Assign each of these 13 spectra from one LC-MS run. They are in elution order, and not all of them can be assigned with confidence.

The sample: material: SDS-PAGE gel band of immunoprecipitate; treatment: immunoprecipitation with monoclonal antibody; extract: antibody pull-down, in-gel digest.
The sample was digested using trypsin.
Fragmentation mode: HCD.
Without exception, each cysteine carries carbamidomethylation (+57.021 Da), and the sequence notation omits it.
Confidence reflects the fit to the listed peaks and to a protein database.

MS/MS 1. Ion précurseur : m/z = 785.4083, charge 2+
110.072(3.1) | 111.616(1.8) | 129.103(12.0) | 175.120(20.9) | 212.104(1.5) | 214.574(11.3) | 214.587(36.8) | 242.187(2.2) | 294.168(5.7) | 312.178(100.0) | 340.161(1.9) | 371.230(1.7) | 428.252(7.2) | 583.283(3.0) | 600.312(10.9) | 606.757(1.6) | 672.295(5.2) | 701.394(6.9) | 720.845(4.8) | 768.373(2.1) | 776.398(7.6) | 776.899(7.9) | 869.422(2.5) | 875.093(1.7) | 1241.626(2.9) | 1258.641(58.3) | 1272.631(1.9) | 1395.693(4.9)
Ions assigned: 175.120 [y1 +R]; 312.178 [y2 +H]; 869.422 [y7]; 701.394 [b6]; 1258.641 [b11]; 1395.693 [b12 +H]; 294.168 [y2-H2O]; 776.398 [prec-H2O^2]; 776.899 [prec-NH3^2]; 110.072 [immonium H]
Top candidate: KSTLRDQINSDHR
Est. probability: 0.90

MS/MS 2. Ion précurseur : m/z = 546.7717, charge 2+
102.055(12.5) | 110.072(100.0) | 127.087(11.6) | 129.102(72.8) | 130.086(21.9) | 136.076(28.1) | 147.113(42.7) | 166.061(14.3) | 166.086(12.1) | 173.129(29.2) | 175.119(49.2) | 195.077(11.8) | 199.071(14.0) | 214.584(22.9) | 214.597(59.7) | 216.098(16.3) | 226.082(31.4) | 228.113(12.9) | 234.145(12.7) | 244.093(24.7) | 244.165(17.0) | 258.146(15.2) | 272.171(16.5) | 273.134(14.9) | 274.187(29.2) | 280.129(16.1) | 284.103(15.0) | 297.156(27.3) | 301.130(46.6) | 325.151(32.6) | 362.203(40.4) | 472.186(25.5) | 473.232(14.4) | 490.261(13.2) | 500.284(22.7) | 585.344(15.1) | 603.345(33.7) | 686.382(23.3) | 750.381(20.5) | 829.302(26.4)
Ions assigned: 147.113 [y1 +K]; 362.203 [y3 +SQ]; 490.261 [y4 +Q]; 603.345 [y5 +L]; 750.381 [y6 +M[+15.9949]]; 244.093 [b2 +EN]; 129.102 [y1-H2O]; 130.086 [y1-NH3]; 258.146 [y2-NH3]; 473.232 [y4-NH3]; 686.382 [y6-CH4SO]; 226.082 [b2-H2O]; 325.151 [b3-H2O]; 472.186 [b4-H2O]; 102.055 [a1]; 216.098 [a2]
Top candidate: ENVM[+15.9949]LQSQK
Est. probability: 0.99

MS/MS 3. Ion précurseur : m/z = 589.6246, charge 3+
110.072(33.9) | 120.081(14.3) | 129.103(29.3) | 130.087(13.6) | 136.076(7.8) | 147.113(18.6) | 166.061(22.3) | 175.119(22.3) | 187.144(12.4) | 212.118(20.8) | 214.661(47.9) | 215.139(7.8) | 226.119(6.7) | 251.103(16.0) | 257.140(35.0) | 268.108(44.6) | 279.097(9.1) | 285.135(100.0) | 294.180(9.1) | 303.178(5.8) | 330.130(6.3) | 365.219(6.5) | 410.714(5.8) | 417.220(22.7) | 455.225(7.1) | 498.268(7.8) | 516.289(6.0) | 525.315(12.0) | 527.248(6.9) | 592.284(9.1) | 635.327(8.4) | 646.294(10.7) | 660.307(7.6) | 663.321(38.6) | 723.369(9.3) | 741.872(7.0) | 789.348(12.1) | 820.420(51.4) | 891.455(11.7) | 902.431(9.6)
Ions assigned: 147.113 [y1 +K]; 294.180 [y2 +F]; 365.219 [y3 +A]; 723.369 [y7]; 820.420 [y8 +P]; 410.714 [y8^2]; 891.455 [y9 +A]; 741.872 [y14^2]; 285.135 [b2 +FH]; 129.103 [y1-H2O]; 130.087 [y1-NH3]; 257.140 [a2]; 226.119 [internal APG]; 455.225 [internal PDKN]; 527.248 [internal PGATEA]; 592.284 [internal PDKNH]; 663.321 [internal PDKNHA]; 110.072 [immonium H]; 120.081 [immonium F]
Top candidate: FHPDKNHAPGATEAFK
Est. probability: 0.90

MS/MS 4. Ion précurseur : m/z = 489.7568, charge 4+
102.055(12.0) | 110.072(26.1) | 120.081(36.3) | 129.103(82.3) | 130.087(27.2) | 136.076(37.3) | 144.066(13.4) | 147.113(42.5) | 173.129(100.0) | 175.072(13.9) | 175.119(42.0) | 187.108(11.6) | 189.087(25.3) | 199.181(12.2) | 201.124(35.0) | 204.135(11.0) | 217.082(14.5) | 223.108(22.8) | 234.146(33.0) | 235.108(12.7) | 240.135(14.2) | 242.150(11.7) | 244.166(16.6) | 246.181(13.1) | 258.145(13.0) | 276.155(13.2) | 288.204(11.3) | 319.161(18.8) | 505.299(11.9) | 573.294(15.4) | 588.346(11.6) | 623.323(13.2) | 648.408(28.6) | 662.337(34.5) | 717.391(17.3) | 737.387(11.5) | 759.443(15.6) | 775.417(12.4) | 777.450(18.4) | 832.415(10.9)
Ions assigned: 147.113 [y1 +K]; 234.146 [y2 +S]; 129.103 [y1-H2O]; 130.087 [y1-NH3]; 240.135 [b2-NH3]; 102.055 [immonium E]
Top candidate: QKNVSEELDRTPPEVSK
Est. probability: 0.60

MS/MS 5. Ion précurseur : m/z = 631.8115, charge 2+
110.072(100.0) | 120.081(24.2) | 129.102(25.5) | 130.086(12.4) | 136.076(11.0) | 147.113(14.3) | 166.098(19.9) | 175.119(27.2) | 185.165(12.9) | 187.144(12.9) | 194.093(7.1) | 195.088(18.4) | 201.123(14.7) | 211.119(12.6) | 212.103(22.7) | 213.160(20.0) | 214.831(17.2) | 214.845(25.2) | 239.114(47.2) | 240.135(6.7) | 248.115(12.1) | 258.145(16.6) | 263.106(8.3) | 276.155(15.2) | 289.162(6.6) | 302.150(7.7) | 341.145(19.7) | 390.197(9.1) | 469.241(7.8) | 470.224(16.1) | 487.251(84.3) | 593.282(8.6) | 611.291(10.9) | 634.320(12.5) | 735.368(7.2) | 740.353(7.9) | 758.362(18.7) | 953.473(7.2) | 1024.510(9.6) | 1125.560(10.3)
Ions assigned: 147.113 [y1 +K]; 276.155 [y2 +E]; 390.197 [y3 +N]; 487.251 [y4 +P]; 634.320 [y5 +F]; 735.368 [y6 +T]; 953.473 [y8 +FA]; 1024.510 [y9 +A]; 1125.560 [y10 +T]; 239.114 [b2 +HT]; 129.102 [y1-H2O]; 130.086 [y1-NH3]; 258.145 [y2-H2O]; 469.241 [y4-H2O]; 470.224 [y4-NH3]; 611.291 [b6-H2O]; 758.362 [b7-H2O]; 211.119 [a2]; 212.103 [internal PN]; 341.145 [internal PNE]; 110.072 [immonium H]; 120.081 [immonium F]
Top candidate: HTAFATFPNEK
Est. probability: 0.99

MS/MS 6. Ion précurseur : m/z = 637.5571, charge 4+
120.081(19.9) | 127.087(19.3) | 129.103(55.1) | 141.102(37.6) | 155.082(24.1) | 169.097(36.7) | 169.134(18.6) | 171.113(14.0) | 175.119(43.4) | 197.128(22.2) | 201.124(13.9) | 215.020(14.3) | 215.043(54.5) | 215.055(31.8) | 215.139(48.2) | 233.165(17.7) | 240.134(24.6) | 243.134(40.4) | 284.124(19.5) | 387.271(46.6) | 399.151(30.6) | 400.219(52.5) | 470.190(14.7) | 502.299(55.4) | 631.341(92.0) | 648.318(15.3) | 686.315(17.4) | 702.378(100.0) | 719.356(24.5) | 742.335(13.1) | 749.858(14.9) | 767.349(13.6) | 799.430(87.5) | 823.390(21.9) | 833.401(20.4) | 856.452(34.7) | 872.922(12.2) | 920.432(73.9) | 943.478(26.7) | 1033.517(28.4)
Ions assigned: 175.119 [y1 +R]; 387.271 [y3 +LV]; 502.299 [y4 +D]; 631.341 [y5 +E]; 702.378 [y6 +A]; 799.430 [y7 +P]; 400.219 [y7^2]; 856.452 [y8 +G]; 943.478 [y9 +S]; 767.349 [b14^2]; 240.134 [b2-H2O]; 686.315 [b6-H2O]; 127.087 [internal PG-CO]; 141.102 [internal PA-CO]; 155.082 [internal PG]; 169.097 [internal PA]; 284.124 [internal PGE]; 399.151 [internal PGED]; 470.190 [internal PGEDA]
Top candidate: EKEGM[+15.9949]LM[+15.9949]GVKPGEDASGPAEDLVR
Est. probability: 0.90

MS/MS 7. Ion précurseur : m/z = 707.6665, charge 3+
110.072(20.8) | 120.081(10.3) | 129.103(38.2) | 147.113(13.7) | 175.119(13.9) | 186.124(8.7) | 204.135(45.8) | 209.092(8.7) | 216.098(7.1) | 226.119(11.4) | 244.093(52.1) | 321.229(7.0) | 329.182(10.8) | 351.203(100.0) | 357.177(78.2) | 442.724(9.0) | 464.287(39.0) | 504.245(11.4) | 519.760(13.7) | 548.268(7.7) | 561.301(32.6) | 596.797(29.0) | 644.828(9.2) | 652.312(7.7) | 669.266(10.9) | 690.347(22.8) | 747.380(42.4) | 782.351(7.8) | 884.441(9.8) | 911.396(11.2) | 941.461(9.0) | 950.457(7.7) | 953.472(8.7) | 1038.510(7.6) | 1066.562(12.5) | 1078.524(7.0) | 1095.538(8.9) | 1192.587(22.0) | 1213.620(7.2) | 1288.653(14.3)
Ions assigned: 175.119 [y1 +R]; 561.301 [y5]; 747.380 [y6 +W]; 884.441 [y7 +H]; 442.724 [y7^2]; 941.461 [y8 +G]; 1038.510 [y9 +P]; 519.760 [y9^2]; 1095.538 [y10 +G]; 548.268 [y10^2]; 1192.587 [y11 +P]; 596.797 [y11^2]; 652.312 [y12-H2O^2]; 209.092 [b2-H2O]; 669.266 [b6-H2O]; 782.351 [b7-H2O]; 911.396 [b8-H2O]; 110.072 [immonium H]
Top candidate: EPDKGCIEPGPGHWGELSR
Est. probability: 0.90

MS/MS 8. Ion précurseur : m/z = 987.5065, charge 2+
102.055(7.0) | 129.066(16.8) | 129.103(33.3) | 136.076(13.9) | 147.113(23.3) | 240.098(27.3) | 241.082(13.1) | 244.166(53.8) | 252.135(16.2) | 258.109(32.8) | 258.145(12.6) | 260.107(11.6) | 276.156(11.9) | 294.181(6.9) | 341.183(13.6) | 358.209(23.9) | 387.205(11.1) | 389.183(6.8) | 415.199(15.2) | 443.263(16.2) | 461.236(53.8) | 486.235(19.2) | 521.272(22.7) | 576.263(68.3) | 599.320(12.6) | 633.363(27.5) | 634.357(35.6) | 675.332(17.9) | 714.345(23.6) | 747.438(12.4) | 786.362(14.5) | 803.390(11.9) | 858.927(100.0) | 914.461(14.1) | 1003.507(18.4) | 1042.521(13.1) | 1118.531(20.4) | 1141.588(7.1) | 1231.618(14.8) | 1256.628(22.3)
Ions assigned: 147.113 [y1 +K]; 294.181 [y2 +F]; 633.363 [y5 +PEL]; 258.145 [b2 +KE]; 443.263 [b4 +GK]; 914.461 [b16^2]; 129.103 [y1-H2O]; 102.055 [immonium E]
Top candidate: KEGKPTIVEEDDPELFK
Est. probability: 0.90

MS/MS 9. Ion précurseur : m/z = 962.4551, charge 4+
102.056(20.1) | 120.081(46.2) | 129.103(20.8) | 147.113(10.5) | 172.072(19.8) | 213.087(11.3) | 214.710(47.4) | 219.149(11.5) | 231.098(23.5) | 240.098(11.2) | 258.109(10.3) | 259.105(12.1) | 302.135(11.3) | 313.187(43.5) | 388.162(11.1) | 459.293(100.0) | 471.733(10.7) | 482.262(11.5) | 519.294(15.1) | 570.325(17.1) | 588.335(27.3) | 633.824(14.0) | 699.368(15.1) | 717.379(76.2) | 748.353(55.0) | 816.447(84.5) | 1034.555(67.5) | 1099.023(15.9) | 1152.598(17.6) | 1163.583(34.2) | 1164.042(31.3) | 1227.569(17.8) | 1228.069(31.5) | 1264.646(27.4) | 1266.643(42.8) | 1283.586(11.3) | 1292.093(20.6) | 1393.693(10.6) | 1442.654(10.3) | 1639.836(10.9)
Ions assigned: 147.113 [y1 +K]; 459.293 [y4 +PSK]; 588.335 [y5 +E]; 717.379 [y6 +E]; 816.447 [y7 +V]; 482.262 [y8^2 +F]; 1034.555 [y9 +A]; 1264.646 [y11 +TE]; 1393.693 [y12 +E]; 172.072 [b2 +NG]; 259.105 [b3 +S]; 748.353 [b6 +FWR]; 471.733 [b8^2 +PP]; 1152.598 [b10 +PL]; 1266.643 [b11 +N]; 633.824 [b11^2]; 1639.836 [b14 +PYL]; 1099.023 [b19^2]; 1227.569 [b21^2 +EQ]; 1292.093 [b22^2 +E]; 1442.654 [b25^2 +TEA]; 129.103 [y1-H2O]; 570.325 [y5-H2O]; 699.368 [y6-H2O]; 388.162 [b4-H2O]; 1283.586 [b22-NH3^2]; 213.087 [internal ET-H2O]; 231.098 [internal ET]; 240.098 [internal EQ-H2O]; 258.109 [internal EQ]; 302.135 [internal TEA]; 313.187 [internal PSK]; 519.294 [internal PPPLN]; 102.056 [immonium E]; 120.081 [immonium F]; 1228.069 [b21^2 M+1]
Top candidate: NGSFWRPPPLNPYLHGM[+15.9949]SEEQETEAFVEEPSKK
Est. probability: 0.98

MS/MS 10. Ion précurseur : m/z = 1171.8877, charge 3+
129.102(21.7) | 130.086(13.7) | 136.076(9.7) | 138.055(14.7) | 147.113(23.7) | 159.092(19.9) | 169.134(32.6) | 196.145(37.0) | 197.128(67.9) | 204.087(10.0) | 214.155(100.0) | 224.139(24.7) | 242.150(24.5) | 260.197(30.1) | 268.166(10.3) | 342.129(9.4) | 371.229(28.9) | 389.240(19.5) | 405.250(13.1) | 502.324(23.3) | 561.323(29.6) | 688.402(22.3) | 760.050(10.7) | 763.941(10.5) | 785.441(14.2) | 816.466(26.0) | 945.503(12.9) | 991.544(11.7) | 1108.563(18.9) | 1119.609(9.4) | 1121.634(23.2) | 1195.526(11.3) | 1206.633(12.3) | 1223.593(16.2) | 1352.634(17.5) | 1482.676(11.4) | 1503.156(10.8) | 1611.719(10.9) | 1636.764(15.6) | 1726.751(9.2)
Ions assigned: 147.113 [y1 +K]; 260.197 [y2 +I]; 389.240 [y3 +E]; 502.324 [y4 +L]; 688.402 [y5 +W]; 816.466 [y6 +Q]; 945.503 [y7 +E]; 1108.563 [y8 +Y]; 1223.593 [y9 +D]; 1352.634 [y10 +E]; 1636.764 [y27^2]; 242.150 [b2 +QL]; 129.102 [y1-H2O]; 130.086 [y1-NH3]; 371.229 [y3-H2O]; 224.139 [b2-H2O]; 785.441 [b7-NH3]; 214.155 [a2]; 169.134 [internal PV-CO]; 197.128 [internal PV]; 268.166 [internal PVA]; 342.129 [internal PDE]; 561.323 [internal PVAHR]; 136.076 [immonium Y]; 159.092 [immonium W]
Top candidate: QLPVAHRPSVFQSPDEDEEEDYEQWLEIK
Est. probability: 0.90

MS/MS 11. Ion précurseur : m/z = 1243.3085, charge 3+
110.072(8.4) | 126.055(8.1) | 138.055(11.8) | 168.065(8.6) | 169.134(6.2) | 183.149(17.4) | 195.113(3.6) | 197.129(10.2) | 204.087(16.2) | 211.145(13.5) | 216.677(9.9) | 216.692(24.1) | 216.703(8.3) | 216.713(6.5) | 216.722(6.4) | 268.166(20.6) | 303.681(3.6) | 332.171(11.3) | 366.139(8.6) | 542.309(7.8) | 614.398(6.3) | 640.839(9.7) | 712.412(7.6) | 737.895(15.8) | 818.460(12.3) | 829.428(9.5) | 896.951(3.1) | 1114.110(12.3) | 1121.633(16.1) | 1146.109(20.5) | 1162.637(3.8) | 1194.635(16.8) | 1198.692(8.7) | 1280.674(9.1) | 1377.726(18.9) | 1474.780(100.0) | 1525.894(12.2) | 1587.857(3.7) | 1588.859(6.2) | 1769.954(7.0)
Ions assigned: 829.428 [y7]; 1280.674 [y12]; 640.839 [y12^2]; 1377.726 [y13 +P]; 1474.780 [y14 +P]; 737.895 [y14^2]; 1587.857 [y15 +L]; 268.166 [b3 +AVP]; 712.412 [b7]; 1198.692 [b11]; 169.134 [internal VP-CO]; 183.149 [internal PI-CO]; 195.113 [internal PP]; 197.129 [internal VP]; 211.145 [internal PI]; 332.171 [internal PPH]; 542.309 [internal PIPPH]; 110.072 [immonium H]; 1588.859 [y15 M+1]
Top candidate: AVPIPPHPIYIPPSM[+15.9949]M[+15.9949]EHTLPPPPSGLPFNAQPR
Est. probability: 0.60

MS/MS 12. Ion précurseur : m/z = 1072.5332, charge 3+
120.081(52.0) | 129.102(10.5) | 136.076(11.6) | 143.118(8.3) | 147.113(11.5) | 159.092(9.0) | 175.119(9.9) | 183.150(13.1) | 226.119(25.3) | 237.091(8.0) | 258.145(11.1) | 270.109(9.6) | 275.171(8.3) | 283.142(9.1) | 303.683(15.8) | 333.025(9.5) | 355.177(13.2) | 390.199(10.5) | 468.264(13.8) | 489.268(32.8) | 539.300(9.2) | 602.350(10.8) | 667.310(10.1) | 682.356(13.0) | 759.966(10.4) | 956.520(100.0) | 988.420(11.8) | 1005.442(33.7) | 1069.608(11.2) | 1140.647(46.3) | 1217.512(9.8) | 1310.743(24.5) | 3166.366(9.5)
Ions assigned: 147.113 [y1 +K]; 275.171 [y2 +Q]; 390.199 [y3 +D]; 489.268 [y4 +V]; 602.350 [y5 +I]; 956.520 [y8 +PAW]; 1069.608 [y9 +L]; 1140.647 [y10 +A]; 1310.743 [y12 +GI]; 1005.442 [b8]; 1217.512 [b10 +PD]; 129.102 [y1-H2O]; 258.145 [y2-NH3]; 226.119 [b2-NH3]; 988.420 [b8-NH3]; 270.109 [internal PDG]; 283.142 [internal GPQ]; 355.177 [internal PAW]; 468.264 [internal LPAW]; 682.356 [internal PAWIVD]; 120.081 [immonium F]; 159.092 [immonium W]
Top candidate: KNWEEFGNPDGPQATSFGIALPAWIVDQK
Est. probability: 0.90

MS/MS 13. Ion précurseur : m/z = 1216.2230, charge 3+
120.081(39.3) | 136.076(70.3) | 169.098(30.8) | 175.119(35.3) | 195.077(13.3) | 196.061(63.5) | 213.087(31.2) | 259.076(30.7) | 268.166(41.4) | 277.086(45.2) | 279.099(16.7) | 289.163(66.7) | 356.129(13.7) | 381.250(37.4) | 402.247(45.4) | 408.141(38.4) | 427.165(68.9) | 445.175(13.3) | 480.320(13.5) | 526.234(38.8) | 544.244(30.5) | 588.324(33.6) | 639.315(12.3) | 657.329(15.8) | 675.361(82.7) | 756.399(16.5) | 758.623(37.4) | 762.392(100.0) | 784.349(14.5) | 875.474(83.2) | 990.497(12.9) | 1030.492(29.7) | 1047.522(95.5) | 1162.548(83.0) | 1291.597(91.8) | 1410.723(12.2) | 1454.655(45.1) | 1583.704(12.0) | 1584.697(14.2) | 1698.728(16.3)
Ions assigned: 175.119 [y1 +R]; 289.163 [y2 +N]; 402.247 [y3 +I]; 588.324 [y4 +W]; 675.361 [y5 +S]; 762.392 [y6 +S]; 875.474 [y7 +L]; 990.497 [y8 +D]; 1047.522 [y9 +G]; 1162.548 [y10 +D]; 1291.597 [y11 +E]; 1454.655 [y12 +Y]; 1583.704 [y13 +E]; 1698.728 [y14 +D]; 277.086 [b2 +EM[+15.9949]]; 445.175 [b4 +PA]; 544.244 [b5 +V]; 657.329 [b6 +L]; 756.399 [b7 +V]; 1030.492 [y9-NH3]; 213.087 [b2-CH4SO]; 259.076 [b2-H2O]; 356.129 [b3-H2O]; 427.165 [b4-H2O]; 526.234 [b5-H2O]; 639.315 [b6-H2O]; 169.098 [internal PA]; 268.166 [internal PAV]; 279.099 [internal YD]; 381.250 [internal PAVL]; 408.141 [internal YDE]; 480.320 [internal PAVLV]; 120.081 [immonium F]; 136.076 [immonium Y]; 1584.697 [y13 M+1]
Top candidate: EM[+15.9949]PAVLVFKDETYFVYDEYEDGDLSSWINR
Est. probability: 0.99